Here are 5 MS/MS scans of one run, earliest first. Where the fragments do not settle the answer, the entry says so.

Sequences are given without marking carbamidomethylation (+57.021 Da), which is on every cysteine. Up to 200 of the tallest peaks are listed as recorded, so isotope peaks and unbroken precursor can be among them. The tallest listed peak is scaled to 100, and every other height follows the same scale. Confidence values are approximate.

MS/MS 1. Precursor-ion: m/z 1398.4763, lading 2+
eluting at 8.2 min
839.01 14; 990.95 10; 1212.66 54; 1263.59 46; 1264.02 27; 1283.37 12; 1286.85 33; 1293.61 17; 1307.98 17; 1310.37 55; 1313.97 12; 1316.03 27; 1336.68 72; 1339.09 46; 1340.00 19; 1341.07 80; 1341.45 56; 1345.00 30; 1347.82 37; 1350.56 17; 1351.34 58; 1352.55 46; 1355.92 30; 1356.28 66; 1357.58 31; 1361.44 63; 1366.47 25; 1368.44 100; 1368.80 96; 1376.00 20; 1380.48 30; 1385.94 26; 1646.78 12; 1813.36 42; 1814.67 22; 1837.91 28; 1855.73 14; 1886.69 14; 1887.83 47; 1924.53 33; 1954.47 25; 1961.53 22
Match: none found

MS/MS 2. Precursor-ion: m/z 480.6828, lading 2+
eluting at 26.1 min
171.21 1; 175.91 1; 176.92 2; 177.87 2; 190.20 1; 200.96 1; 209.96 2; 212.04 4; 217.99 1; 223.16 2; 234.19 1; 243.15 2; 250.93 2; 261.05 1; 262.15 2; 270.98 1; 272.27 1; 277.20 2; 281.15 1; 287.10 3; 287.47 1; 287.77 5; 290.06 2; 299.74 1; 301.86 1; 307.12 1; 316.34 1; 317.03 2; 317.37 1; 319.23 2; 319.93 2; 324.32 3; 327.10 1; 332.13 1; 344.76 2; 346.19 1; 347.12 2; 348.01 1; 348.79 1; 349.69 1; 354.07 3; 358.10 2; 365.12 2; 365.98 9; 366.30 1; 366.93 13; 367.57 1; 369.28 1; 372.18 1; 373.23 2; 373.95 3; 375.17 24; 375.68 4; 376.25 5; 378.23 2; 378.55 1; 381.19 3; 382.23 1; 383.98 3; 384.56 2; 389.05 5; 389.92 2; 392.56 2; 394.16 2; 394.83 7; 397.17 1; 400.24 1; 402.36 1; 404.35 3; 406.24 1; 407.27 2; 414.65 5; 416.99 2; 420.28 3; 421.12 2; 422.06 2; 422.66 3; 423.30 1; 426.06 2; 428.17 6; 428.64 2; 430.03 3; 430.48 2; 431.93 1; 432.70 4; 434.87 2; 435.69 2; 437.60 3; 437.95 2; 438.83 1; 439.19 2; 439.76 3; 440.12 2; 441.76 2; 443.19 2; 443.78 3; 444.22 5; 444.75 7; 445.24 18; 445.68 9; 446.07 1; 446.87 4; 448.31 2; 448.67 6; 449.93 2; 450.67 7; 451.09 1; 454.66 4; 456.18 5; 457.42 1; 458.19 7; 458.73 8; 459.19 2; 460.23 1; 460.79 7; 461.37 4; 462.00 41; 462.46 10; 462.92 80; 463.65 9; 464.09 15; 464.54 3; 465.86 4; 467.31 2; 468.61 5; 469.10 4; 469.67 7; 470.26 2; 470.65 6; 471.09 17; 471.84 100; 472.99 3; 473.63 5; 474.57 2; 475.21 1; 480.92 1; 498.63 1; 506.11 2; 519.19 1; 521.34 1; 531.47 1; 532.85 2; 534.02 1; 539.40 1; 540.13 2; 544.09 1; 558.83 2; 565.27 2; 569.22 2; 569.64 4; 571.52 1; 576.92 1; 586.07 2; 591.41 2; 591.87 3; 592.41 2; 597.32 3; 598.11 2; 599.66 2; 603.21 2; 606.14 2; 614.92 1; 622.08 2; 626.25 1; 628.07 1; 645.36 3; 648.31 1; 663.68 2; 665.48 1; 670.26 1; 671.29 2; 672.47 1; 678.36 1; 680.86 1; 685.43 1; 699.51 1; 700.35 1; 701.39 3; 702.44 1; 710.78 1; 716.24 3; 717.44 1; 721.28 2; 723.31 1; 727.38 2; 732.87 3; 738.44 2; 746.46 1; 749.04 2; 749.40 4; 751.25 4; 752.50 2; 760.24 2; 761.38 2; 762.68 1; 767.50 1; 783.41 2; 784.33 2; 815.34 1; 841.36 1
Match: unidentified

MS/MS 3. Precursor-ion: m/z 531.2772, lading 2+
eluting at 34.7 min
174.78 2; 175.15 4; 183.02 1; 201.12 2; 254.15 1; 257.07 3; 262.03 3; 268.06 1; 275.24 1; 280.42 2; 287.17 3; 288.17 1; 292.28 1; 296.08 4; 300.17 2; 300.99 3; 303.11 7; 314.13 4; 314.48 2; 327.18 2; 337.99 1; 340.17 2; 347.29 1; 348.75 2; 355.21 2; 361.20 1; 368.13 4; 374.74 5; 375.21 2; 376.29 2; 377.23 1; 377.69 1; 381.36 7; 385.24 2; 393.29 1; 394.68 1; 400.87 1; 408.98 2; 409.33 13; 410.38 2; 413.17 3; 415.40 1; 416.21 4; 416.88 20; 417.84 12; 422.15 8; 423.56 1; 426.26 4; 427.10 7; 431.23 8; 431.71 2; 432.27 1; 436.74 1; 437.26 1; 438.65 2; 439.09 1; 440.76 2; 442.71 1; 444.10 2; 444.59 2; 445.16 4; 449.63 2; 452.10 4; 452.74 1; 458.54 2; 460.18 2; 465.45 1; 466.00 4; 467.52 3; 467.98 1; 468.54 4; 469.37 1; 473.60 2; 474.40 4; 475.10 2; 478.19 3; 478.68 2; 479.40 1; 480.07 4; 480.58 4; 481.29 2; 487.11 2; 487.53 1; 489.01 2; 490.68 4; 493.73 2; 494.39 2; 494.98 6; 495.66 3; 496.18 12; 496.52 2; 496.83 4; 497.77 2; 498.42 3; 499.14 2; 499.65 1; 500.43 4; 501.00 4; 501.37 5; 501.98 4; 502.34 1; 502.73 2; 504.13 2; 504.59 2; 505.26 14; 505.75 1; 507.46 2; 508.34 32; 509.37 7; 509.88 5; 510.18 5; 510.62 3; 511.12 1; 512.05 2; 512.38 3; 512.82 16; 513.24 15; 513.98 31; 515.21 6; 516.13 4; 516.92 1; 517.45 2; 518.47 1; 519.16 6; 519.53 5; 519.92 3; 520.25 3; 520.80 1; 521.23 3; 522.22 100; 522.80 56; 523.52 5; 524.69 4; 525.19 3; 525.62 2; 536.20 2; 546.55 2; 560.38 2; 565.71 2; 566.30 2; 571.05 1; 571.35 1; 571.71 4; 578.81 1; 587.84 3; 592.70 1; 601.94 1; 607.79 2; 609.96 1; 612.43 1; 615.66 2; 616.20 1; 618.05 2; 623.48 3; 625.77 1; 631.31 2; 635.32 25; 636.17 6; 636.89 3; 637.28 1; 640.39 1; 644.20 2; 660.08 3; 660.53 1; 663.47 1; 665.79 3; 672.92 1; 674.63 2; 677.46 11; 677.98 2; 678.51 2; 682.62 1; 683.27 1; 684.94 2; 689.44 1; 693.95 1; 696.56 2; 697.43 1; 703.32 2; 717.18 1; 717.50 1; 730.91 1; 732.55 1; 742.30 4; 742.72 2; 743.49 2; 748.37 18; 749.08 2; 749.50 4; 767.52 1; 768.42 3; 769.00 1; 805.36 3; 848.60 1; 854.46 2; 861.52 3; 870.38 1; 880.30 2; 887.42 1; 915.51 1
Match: EAILVNCSR
Reliability: 85%
Explained intensity: 28% | Order not fixed by the main ion series: E1-A2
Ion assignments: 522.22 prec-H2O++, 508.34 b5-H2O, 635.32 y5, 748.37 y6, 409.33 b4-H2O, 422.15 y3, 509.37 b5-H2O M+1, 636.17 y5 M+1, 175.15 y1, 296.08 b3-H2O, 314.13 b3, 262.03 y2, 861.52 y7, 201.12 b2, 536.20 y4, 410.38 b4-H2O M+1

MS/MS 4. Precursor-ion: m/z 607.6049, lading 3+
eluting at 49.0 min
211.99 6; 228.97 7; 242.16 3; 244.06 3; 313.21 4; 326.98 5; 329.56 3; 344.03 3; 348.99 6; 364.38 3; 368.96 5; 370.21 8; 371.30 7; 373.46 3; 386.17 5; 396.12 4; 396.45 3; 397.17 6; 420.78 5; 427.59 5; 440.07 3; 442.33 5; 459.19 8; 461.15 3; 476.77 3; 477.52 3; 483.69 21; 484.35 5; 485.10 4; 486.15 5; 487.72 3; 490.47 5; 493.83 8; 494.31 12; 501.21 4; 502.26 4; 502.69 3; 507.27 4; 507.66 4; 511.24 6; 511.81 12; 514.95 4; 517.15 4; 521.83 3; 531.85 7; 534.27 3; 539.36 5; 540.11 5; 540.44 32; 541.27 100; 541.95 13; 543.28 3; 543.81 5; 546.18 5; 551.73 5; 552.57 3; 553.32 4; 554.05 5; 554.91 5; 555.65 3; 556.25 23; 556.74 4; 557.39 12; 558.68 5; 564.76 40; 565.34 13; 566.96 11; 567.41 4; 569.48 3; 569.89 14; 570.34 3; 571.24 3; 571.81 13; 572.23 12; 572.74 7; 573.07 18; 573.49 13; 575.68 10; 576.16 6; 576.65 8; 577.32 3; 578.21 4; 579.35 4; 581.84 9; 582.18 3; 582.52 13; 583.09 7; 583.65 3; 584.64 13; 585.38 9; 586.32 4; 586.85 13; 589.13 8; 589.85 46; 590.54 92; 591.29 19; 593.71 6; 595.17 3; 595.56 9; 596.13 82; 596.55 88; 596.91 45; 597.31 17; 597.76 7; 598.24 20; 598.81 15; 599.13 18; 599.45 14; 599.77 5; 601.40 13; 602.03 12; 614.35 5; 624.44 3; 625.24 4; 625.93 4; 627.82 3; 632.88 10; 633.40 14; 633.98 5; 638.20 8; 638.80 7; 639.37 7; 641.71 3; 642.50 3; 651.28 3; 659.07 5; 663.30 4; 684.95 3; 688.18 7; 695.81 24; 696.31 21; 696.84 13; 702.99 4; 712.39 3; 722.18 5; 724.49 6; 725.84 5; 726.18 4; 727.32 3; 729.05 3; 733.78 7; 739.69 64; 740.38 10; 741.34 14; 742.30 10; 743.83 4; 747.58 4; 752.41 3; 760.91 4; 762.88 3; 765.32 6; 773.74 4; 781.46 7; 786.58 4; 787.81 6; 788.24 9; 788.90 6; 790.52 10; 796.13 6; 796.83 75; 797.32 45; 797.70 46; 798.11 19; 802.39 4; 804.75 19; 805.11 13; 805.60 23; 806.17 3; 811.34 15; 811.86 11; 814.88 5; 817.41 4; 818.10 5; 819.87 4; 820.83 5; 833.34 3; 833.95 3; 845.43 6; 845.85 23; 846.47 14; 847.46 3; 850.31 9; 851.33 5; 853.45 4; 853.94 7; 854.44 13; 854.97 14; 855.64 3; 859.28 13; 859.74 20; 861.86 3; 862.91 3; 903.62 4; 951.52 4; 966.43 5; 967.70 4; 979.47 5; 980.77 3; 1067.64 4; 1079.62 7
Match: no confident match

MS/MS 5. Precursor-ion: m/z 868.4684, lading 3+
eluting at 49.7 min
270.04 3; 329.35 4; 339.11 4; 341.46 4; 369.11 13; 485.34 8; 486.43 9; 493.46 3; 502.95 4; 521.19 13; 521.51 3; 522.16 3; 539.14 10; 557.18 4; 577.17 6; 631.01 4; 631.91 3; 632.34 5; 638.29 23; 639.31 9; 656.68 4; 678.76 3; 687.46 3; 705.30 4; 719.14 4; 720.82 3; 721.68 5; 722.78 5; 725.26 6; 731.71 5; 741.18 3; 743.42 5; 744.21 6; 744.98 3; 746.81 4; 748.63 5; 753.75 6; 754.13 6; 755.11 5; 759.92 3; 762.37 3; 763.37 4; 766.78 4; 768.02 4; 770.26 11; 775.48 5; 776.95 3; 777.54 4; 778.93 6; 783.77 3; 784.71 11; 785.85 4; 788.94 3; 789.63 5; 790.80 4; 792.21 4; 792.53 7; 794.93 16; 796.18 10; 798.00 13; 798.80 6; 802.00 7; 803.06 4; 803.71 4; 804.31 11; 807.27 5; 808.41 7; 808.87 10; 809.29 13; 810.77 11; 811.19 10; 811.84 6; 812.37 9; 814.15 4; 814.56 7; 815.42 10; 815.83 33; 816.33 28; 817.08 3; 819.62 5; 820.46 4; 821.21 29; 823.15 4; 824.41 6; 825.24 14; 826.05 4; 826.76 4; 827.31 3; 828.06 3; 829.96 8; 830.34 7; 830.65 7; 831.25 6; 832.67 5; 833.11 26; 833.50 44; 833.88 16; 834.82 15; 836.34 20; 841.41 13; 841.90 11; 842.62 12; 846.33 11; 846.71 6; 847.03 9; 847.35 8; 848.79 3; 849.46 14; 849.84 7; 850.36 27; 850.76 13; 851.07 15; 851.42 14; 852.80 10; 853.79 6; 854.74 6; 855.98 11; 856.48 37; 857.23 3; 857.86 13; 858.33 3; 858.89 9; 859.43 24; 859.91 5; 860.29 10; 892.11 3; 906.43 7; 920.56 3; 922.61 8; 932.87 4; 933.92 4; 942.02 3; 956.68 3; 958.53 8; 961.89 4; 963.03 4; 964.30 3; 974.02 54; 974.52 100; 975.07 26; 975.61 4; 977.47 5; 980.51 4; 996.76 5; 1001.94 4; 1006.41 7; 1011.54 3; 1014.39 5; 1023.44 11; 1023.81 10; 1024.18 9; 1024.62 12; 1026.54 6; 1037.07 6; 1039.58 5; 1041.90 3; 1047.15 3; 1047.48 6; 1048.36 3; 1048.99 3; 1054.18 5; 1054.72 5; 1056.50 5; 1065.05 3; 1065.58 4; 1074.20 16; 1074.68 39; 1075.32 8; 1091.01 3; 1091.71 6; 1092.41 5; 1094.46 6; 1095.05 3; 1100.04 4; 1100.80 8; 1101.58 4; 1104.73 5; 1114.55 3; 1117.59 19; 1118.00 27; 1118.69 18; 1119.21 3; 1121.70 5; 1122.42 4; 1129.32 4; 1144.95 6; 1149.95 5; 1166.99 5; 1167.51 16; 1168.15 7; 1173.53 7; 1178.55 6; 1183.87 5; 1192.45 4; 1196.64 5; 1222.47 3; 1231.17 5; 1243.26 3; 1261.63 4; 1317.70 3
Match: none found

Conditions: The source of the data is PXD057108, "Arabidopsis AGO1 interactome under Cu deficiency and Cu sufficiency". This one is from Arabidopsis thaliana. Enzyme: trypsin. Acquisition details: instrument Orbitrap Fusion, fragmentation CID. MS2 resolution: low (0.5 m/z tolerance).